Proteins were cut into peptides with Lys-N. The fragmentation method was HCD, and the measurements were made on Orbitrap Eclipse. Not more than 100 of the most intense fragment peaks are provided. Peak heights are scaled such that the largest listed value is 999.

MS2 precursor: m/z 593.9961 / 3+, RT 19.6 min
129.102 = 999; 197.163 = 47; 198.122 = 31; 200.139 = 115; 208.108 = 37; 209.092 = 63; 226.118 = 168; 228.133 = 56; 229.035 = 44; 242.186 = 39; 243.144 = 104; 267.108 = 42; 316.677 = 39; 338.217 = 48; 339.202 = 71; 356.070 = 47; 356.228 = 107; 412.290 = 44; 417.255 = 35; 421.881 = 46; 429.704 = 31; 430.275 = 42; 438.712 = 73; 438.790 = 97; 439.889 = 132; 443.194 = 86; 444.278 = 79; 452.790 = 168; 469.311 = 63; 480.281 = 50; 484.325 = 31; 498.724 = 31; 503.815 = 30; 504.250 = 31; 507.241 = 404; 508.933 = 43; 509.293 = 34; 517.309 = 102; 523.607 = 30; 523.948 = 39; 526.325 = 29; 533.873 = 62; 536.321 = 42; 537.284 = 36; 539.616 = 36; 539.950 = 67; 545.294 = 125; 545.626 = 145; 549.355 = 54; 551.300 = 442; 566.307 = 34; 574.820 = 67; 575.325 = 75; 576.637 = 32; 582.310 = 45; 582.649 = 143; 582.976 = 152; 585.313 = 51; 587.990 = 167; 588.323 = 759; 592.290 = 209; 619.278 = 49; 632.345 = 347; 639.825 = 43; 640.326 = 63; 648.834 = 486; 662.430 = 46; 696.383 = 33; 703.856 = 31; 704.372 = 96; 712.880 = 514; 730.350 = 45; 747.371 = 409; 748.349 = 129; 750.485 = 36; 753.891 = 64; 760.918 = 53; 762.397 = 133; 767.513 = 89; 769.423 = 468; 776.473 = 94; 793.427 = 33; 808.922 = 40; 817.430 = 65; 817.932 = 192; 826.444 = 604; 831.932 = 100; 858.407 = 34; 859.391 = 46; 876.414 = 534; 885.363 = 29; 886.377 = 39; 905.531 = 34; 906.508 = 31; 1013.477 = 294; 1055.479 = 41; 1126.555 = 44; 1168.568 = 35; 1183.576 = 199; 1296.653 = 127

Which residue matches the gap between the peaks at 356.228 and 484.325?
Gap 128.097: lysine (K), residue mass 128.095.

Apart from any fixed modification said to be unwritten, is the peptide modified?
No.

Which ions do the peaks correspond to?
{"y3": 417.255, "y5": 632.345, "y5(2+)": 316.677, "y6": 747.371, "y7": 876.414, "y7(2+)": 438.712, "y8": 1013.477, "y8(2+)": 507.241, "y9": 1126.555, "y10": 1183.576, "y10(2+)": 592.290, "y11": 1296.653, "y11(2+)": 648.834, "y12(2+)": 712.880, "y13(2+)": 769.423, "y14(2+)": 826.444, "y14(3+)": 551.300, "b2": 243.144, "b3": 356.228, "b4": 484.325, "b7": 767.513, "b8(2+)": 452.790, "b9(2+)": 517.309, "b10(2+)": 574.820, "b14(2+)": 817.430, "y1-H2O": 129.102, "y6-NH3": 730.350, "y7-H2O": 858.407, "y7-NH3": 859.391, "y7-H2O(2+)": 429.704, "y8-NH3(2+)": 498.724, "y11-H2O(2+)": 639.825, "y11-NH3(2+)": 640.326, "y12-NH3(2+)": 704.372, "y13-NH3(2+)": 760.918, "y14-NH3(2+)": 817.932, "b2-NH3": 226.118, "b3-H2O": 338.217, "b3-NH3": 339.202, "b7-NH3": 750.485, "b8-NH3(2+)": 444.278, "b10-NH3(2+)": 566.307, "b14-NH3(2+)": 808.922, "parent-H2O(3+)": 587.990, "parent-NH3(3+)": 588.323, "int(NI-CO)": 200.139, "int(NI)": 228.133, "int(IK)": 242.186, "int(HE)": 267.108, "int(IKLG)": 412.290, "int(NIKL)": 469.311, "b10(2+) iso1": 575.325}

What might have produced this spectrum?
{"KNIKLGIHEDSQNRK": "near certain, 99%"}